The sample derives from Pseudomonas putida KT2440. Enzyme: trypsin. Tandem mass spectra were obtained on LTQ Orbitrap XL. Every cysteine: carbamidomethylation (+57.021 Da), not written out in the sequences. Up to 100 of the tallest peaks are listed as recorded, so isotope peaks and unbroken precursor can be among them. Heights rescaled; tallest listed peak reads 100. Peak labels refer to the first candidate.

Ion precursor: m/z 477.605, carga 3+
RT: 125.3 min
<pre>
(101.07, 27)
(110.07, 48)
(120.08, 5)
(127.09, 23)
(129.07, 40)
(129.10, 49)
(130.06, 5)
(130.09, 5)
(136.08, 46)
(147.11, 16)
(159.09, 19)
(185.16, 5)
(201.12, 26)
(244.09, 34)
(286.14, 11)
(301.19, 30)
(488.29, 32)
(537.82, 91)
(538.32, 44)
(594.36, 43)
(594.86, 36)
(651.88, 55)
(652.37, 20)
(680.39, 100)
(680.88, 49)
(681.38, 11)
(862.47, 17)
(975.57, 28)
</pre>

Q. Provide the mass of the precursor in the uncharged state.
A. Using (m/z − 1.00728) × 3, the mass is 1429.793 Da.

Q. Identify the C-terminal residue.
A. Residue: lysine (K).

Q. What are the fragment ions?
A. y1 +K 147.11 | y3 +GP 301.19 | y7 862.47 | y8 +I 975.57 | y8²⁺ 488.29 | y9²⁺ +V 537.82 | y10²⁺ +I 594.36 | y11²⁺ +D 651.88 | y12²⁺ +G 680.39 | b2 +AG 129.07 | b3 +D 244.09 | y1-H2O 129.10 | y1-NH3 130.09 | a2 101.07 | internal GDI 286.14 | Y immonium 136.08 | y9²⁺+i 538.32 | y10²⁺+i 594.86 | y11²⁺+i 652.37 | y12²⁺+i 680.88 | y12²⁺+2i 681.38

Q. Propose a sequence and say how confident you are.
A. AGDIVIIRYEGPK (99%)